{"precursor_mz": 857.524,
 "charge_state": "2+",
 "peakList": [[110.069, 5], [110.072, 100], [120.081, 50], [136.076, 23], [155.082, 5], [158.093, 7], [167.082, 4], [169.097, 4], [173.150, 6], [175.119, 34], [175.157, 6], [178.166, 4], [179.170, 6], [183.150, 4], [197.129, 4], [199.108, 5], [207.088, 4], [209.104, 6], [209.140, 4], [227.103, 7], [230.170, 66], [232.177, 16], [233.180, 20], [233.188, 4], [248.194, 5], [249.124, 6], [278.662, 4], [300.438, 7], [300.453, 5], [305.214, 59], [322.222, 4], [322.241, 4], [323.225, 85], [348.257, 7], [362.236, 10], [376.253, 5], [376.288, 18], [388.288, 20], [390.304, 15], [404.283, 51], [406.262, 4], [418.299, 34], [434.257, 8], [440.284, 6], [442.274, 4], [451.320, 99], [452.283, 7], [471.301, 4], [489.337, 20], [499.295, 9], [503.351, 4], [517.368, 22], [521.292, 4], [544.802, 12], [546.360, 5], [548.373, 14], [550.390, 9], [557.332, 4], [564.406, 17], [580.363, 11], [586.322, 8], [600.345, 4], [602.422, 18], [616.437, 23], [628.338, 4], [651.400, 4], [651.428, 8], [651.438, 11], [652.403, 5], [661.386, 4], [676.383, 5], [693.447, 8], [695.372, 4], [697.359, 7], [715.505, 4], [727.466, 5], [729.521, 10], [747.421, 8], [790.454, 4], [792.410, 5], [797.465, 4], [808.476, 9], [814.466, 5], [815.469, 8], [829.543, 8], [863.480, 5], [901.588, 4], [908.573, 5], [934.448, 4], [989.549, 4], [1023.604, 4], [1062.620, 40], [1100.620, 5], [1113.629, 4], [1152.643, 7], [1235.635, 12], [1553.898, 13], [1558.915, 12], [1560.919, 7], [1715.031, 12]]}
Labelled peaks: y1 451.320; y2 580.363; y3 651.400; y4 814.466; b1 418.299; b2 489.337; b3 602.422; b4 715.505; b5 829.543; a1 390.304; immonium Y 136.076; cleaved tag 305.214
Likeliest peptide: [TMTpro]-LALLNAYAEK[TMTpro] - confident, 99%
PTMs: a TMTpro tag on the N-terminus and a TMTpro tag on K10 | Calculated monoisotopic mass: 1713.0322 Da | Matched intensity: 23% | Cleavages seen: 9 of 9 | Taxon: Homo sapiens | Order not fixed by the main ion series: none

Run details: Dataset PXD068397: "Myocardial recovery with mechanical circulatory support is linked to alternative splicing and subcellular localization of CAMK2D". The sample material stems from Homo sapiens. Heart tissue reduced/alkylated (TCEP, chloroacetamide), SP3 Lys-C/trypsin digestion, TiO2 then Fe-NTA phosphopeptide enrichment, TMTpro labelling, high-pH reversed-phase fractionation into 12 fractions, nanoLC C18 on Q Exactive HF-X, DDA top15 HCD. For digestion, trypsin was used. The spectra were recorded on Q Exactive HF-X. Processing: isotope clusters collapsed and converted to charge 1; other peaks left as measured.